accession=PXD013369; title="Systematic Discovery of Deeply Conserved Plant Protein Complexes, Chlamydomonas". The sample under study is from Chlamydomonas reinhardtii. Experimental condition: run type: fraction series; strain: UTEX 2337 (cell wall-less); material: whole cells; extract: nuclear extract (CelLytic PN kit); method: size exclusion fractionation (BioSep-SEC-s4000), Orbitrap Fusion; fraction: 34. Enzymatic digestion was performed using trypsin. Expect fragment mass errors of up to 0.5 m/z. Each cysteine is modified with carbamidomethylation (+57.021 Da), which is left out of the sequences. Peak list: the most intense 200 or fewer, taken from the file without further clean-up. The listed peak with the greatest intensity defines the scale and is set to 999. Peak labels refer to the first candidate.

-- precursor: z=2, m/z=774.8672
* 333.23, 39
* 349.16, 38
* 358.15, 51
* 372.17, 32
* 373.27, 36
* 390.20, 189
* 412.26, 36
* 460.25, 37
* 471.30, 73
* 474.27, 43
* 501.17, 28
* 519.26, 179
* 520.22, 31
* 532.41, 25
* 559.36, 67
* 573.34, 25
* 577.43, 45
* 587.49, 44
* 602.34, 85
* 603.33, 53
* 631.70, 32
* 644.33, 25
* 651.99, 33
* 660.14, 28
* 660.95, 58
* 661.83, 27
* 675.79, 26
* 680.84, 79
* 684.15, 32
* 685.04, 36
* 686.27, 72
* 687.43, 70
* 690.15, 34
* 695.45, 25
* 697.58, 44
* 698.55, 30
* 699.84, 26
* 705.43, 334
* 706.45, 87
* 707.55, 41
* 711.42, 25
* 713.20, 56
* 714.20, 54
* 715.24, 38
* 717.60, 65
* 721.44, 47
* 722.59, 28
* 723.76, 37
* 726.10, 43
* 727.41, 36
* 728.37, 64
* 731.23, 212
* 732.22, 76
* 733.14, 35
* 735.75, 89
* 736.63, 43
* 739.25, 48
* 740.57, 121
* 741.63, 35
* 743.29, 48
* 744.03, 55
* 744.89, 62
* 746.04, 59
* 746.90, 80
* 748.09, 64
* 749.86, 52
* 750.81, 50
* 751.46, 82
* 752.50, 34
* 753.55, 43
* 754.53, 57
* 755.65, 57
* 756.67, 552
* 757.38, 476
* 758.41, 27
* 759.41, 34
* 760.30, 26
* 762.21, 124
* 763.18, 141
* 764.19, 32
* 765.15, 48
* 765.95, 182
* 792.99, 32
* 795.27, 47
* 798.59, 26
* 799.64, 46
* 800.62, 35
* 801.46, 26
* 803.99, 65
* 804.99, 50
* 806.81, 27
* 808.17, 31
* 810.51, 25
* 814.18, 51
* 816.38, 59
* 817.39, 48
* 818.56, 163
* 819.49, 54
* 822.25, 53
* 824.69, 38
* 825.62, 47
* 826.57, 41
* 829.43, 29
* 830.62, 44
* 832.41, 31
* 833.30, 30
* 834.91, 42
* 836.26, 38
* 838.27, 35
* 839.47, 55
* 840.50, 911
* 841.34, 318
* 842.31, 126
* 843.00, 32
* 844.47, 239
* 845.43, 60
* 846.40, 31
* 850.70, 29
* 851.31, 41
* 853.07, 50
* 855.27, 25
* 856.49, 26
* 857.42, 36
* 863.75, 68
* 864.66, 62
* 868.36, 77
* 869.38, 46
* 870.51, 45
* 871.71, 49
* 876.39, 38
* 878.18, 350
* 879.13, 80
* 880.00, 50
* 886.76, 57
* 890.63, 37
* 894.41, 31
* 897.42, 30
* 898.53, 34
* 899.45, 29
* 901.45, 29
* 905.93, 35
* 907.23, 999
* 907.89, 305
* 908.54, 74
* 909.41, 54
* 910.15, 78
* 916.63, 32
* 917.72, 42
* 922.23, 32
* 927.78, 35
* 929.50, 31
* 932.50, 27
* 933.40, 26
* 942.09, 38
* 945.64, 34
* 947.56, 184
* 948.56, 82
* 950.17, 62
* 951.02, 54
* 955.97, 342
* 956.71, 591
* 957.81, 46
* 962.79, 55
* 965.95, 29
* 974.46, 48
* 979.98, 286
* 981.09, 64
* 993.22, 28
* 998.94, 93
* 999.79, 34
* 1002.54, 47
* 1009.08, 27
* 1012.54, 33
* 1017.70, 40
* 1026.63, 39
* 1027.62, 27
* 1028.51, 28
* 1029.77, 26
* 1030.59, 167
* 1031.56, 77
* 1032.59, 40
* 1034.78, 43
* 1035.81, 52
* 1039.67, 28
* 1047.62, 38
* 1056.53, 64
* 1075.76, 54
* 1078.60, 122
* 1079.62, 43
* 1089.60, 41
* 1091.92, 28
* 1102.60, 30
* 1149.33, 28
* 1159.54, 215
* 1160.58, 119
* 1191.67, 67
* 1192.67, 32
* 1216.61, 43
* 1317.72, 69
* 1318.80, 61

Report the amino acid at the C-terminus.
R, that is, arginine.

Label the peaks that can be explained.
333.23 = y3; 390.20 = y4; 471.30 = b4; 519.26 = y5; 520.22 = y5 M+1; 602.34 = b5; 705.43 = y6; 706.45 = y6 M+1; 765.95 = prec-H2O²⁺; 818.56 = y7; 819.49 = y7 M+1; 844.47 = b7; 845.43 = b7 M+1; 947.56 = y8; 948.56 = y8 M+1; 1012.54 = b8-H2O; 1030.59 = b8; 1031.56 = b8 M+1; 1078.60 = y9; 1079.62 = y9 M+1; 1159.54 = b9; 1160.58 = b9 M+1; 1191.67 = y10; 1192.67 = y10 M+1; 1216.61 = b10; 1317.72 = b11; 1318.80 = b11 M+1

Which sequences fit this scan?
DLELMELWEGTGR
Estimated confidence: 0.99

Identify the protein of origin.
tRNA (guanine(46)-N(7))-methyltransferase (CHLRE_04g213500v5, A0A2K3DTW5), residues 90 to 102.